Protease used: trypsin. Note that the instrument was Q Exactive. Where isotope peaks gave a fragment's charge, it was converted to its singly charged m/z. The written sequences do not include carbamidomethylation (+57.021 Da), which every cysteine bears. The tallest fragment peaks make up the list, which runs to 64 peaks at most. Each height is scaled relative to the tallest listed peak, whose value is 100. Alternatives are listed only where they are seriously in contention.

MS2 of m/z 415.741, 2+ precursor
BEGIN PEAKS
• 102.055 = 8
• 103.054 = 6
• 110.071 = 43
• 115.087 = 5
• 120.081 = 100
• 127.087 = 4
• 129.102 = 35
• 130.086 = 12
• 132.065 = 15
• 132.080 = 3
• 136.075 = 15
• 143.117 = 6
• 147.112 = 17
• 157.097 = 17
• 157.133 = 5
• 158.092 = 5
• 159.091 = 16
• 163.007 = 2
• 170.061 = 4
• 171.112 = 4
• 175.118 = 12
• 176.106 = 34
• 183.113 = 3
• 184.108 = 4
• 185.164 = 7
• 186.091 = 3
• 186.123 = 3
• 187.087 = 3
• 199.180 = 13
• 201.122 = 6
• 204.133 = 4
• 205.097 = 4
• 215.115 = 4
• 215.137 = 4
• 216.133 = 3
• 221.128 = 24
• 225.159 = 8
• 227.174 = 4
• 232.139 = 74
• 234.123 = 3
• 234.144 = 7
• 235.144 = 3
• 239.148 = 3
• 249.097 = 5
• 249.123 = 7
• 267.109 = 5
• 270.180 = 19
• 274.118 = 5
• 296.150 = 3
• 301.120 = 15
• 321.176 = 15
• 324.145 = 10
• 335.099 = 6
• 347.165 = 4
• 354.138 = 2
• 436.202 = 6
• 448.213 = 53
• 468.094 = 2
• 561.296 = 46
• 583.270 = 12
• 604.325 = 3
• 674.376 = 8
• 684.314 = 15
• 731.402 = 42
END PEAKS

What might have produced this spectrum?
* VGLITDGR	0.99

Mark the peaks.
a2	129.102
b2	157.097
y1-NH3	158.092
y1	175.118
y2-NH3	215.115
y2	232.139
b3	270.180
y3	347.165
y4	448.213
y5	561.296
y6	674.376
y7	731.402

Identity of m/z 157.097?
The identity of the m/z 157.097 peak is b2: the first 2 residues (VG), charge 1+.